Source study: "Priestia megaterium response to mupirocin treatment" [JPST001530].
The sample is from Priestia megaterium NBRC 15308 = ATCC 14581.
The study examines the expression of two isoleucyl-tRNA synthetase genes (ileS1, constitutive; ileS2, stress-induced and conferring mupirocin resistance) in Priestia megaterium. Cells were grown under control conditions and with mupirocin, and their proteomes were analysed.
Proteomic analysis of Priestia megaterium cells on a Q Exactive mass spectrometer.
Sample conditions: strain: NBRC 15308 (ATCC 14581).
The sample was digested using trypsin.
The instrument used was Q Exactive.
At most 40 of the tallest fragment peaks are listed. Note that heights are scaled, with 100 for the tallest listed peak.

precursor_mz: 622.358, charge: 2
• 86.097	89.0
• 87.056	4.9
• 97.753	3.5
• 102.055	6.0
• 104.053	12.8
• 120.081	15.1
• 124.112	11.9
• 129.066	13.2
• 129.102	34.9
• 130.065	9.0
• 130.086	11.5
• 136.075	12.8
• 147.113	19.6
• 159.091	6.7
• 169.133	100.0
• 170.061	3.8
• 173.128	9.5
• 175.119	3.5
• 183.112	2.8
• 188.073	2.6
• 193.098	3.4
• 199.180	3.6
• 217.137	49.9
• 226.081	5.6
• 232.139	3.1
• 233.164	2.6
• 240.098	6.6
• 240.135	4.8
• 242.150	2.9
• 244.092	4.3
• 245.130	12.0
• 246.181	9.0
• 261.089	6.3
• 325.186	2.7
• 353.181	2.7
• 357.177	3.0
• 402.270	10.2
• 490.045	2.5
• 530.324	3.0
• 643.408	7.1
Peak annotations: {"y1": 147.113, "y2": 246.181, "y4": 402.270, "y5": 530.324, "y6": 643.408, "b2": 245.130, "y1-H2O": 129.102, "y1-NH3": 130.086, "a2": 217.137, "EN-H2O internal": 226.081, "LQ internal": 242.150, "EN internal": 244.092, "ME internal": 261.089, "ENL internal": 357.177, "imm. L/I": 86.097, "imm. N": 87.056, "imm. E": 102.055, "imm. M": 104.053}
Sequence: IMENLLQGVVK [99%]
PTMs: none | Theoretical neutral mass: 1242.7006 Da | Backbone bonds with an ion: 6 of 10 | Taxon: Priestia megaterium | Observed mass: 1242.701 Da | Order not fixed by the main ion series: I1-M2, E3-L5, G8-V9